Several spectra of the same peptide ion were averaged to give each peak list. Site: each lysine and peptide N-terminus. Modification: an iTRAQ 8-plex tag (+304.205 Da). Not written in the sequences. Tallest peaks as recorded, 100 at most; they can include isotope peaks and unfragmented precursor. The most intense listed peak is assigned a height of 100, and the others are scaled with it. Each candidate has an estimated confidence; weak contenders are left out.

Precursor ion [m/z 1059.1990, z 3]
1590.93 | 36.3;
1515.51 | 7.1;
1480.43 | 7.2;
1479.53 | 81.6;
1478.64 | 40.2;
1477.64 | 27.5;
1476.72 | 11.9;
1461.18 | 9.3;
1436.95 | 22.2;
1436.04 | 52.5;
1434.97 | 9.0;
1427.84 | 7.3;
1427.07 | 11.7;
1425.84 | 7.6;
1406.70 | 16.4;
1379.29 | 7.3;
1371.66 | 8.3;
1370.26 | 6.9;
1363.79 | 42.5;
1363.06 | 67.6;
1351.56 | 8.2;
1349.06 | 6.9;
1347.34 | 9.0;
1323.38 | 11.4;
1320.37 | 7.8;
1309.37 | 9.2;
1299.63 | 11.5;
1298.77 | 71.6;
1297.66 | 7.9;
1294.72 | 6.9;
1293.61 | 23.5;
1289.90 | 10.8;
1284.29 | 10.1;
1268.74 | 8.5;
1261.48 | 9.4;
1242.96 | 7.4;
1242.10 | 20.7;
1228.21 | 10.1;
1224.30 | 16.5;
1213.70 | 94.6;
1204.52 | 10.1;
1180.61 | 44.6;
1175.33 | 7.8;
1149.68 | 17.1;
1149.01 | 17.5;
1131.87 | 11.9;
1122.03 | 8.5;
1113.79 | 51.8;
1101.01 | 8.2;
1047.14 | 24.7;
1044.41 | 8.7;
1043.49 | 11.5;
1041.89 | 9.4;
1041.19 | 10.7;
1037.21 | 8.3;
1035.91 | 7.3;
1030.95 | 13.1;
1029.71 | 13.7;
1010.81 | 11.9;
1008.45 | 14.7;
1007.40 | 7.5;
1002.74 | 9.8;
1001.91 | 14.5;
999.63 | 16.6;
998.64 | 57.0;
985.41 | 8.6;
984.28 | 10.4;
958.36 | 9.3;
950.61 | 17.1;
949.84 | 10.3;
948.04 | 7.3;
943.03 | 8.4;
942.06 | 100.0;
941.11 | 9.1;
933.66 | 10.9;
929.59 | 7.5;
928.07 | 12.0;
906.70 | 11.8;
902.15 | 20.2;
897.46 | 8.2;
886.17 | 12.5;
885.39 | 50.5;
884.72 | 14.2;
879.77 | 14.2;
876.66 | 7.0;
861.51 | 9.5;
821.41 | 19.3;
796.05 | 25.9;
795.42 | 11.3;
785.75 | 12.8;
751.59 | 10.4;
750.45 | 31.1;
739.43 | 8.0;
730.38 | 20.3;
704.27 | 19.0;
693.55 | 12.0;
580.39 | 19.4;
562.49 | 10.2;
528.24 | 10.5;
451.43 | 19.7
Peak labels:
- y1, 451.43
- y2, 580.39
- y3, 693.55
- y4, 750.45
- y6, 950.61
- y8, 1180.61
- y9, 1293.61
- y10, 1406.70
- y18 2+, 1175.33
- y22 2+, 1379.29
- b12 2+, 821.41
- b14 2+, 942.06
- b15 2+, 998.64
- b17 2+, 1113.79
- b18 2+, 1149.01
- b19 2+, 1213.70
- b20 2+, 1242.10
- b21 2+, 1298.77
- b22 2+, 1363.06
- y5-H2O, 861.51
- y22-H2O 2+, 1370.26
- b16-H2O 2+, 1047.14
- b19-H2O 2+, 1204.52
- b13 2+ or y13 2+, 885.39
- y4 13C, 751.59
- y9 13C, 1294.72
ID: NLGHTGDMNYYAQLIDDAEGLEK (prob. 99%)
Mods: only the fixed ones
Elemental formula: C124[13C]14H215N35[15N]2O46S
Share of listed intensity explained: 44%
Bond coverage: 12 of 22
Source protein: Importin subunit alpha-1 (IMPA1, Q96321)
Taxon: Arabidopsis thaliana
Order not fixed by the main ion series: L2-T5, G6-A12

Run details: The sample derives from Arabidopsis thaliana. Precursors were fragmented using CID. Fragments were measured at unit resolution, so match them within 0.5 m/z.